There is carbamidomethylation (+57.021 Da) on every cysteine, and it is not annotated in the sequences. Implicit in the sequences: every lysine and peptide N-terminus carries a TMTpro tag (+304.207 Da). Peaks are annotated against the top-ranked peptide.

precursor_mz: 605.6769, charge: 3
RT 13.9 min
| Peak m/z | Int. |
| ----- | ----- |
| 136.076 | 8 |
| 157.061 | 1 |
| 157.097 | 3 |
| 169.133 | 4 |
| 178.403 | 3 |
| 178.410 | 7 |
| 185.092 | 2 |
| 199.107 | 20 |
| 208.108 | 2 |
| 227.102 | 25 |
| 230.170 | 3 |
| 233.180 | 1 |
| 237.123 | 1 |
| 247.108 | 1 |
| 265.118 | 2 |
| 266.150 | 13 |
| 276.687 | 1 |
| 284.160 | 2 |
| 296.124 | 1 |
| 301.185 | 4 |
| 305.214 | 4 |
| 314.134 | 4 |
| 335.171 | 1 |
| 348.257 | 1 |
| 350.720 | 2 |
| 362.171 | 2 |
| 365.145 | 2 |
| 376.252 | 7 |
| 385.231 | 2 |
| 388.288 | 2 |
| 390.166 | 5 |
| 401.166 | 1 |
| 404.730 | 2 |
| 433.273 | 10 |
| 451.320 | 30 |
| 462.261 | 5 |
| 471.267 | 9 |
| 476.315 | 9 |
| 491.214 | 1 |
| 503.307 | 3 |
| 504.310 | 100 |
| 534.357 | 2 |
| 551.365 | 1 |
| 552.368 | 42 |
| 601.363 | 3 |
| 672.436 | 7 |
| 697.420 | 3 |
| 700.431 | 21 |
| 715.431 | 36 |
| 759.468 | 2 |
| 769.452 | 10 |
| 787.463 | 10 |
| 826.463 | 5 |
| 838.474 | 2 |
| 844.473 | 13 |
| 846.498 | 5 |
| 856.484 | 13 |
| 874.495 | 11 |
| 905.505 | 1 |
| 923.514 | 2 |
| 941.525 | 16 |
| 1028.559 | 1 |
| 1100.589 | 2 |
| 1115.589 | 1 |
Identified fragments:
- 136.076: immonium Y
- 157.097: internal SP-CO
- 185.092: internal SP
- 199.107: internal PE-CO
- 227.102: internal PE
- 237.123: internal YT-CO
- 247.108: internal YT-H2O
- 265.118: internal YT
- 266.150: internal PVS-H2O
- 276.687: y_2 2+
- 284.160: internal PVS
- 296.124: internal SPE-H2O
- 305.214: whole tag
- 314.134: internal SPE
- 348.257: a_1
- 376.252: b_1
- 390.166: internal PEY
- 401.166: internal SSPE
- 433.273: b_2
- 451.320: y_1
- 462.261: y_5-H2O 2+
- 471.267: y_5 2+
- 476.315: a_3
- 491.214: internal PEYT
- 504.310: b_3
- 534.357: y_2-H2O
- 552.368: y_2
- 601.363: b_4
- 672.436: a_5
- 697.420: y_3-H2O
- 700.431: b_5
- 715.431: y_3
- 759.468: a_6
- 769.452: b_6-H2O
- 787.463: b_6
- 826.463: y_4-H2O
- 844.473: y_4
- 846.498: a_7
- 856.484: b_7-H2O
- 874.495: b_7
- 923.514: y_5-H2O
- 941.525: y_5
- 1028.559: y_6
- 1100.589: b_9
- 1115.589: y_7
ID: AGAPVSSPEYTK
Match confidence: very high
Elemental formula: C69[13C]14H133N15[15N]4O25 | Theoretical neutral mass: 1814.0071 Da | Error: +1.0 ppm | Backbone bonds with an ion: 11 of 11 | Protein match: Ubiquitin-conjugating enzyme E2 K (UBE2K, P61086) | Taxon: Homo sapiens | Measured neutral mass: 1814.009 Da | Cleavage: one end was not made by the enzyme | Order not fixed by the main ion series: none

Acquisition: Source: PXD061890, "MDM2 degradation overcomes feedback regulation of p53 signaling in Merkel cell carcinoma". Taxonomy: Homo sapiens. Proteolytic enzyme: trypsin. Spectra were recorded on Orbitrap Fusion Lumos using HCD fragmentation.